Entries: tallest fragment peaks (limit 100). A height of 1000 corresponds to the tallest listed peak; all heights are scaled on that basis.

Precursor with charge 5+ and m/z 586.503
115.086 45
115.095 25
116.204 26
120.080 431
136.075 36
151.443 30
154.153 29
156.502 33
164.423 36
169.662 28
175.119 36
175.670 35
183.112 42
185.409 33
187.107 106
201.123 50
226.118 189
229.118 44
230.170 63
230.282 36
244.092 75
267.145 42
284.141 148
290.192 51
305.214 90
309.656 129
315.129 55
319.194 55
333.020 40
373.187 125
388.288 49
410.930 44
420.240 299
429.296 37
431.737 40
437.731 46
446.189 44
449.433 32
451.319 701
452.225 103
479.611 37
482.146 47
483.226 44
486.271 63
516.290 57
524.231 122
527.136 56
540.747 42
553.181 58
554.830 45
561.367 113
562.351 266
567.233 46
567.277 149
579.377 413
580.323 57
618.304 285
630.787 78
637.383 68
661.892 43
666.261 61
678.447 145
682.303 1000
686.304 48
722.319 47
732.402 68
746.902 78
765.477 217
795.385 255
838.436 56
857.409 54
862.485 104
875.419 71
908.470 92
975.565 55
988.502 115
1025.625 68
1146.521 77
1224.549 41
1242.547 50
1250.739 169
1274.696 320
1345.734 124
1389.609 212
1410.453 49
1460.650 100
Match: [TMTpro]-DM[Oxidation]DLIDVNEAFAPQFLSVQK[TMTpro], carrying an aluminium ion in place of three protons (+23.958 Da) at an undetermined site
Probability correct: 90%
Lower-ranked matches: none
Protein match: 3-ketoacyl-CoA thiolase, mitochondrial (Acaa2, Q8BWT1)
Residues: 313-332
Marked peaks:
451.319,y_1
579.377,y_2
290.192,y_2++
678.447,y_3
765.477,y_4
1025.625,y_6
1250.739,y_8
420.240,b_1
567.277,b_2
682.303,b_3
795.385,b_4
908.470,b_5
1146.521,b_7
1389.609,b_9
1460.650,b_10
561.367,y_2-H2O
562.351,y_2-NH3
618.304,b_3-CH4SO
1242.547,b_8-H2O
183.112,int(LS-H2O)
187.107,int(SV)
201.123,int(LS)
226.118,int(PQ)
229.118,int(DL)
244.092,int(NE)
315.129,int(NEA)
373.187,int(PQF)
482.146,int(D[Cation:Al]VNE)
486.271,int(PQFL)
120.080,F immonium
305.214,intact tag

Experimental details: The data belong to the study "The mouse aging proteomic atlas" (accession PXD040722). Organism: Mus musculus. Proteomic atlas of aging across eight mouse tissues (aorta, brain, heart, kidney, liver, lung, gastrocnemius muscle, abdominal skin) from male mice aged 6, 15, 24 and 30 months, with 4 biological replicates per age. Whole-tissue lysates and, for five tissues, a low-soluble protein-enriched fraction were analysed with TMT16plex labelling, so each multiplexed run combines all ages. Digestion: trypsin. Which instrument? Orbitrap Fusion Lumos.